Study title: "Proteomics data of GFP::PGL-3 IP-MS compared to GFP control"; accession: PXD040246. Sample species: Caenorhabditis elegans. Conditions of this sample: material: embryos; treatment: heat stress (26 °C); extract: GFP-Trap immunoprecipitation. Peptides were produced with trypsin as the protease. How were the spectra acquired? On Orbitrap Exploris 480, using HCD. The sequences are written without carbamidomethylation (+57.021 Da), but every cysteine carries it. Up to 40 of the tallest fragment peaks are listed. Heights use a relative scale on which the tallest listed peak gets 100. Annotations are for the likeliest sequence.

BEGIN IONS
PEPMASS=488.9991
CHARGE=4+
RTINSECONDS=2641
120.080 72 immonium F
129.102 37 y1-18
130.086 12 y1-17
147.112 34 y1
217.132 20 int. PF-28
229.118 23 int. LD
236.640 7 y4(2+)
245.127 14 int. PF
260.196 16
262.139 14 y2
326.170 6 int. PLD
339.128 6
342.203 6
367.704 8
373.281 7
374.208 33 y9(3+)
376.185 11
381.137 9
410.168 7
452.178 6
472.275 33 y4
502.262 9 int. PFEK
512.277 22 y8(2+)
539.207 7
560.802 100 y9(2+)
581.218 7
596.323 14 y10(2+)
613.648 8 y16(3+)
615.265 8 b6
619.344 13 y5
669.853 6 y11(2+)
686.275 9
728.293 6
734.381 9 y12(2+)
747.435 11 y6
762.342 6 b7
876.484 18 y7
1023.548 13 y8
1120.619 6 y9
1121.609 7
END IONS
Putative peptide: NGDKAEFAPFEKFPLDK (99%)
Mods: none
Share of listed intensity explained: 83%
Bonds covered: 12 of 16
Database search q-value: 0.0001
Residues whose order the peaks leave open: G2-A5, P14-L15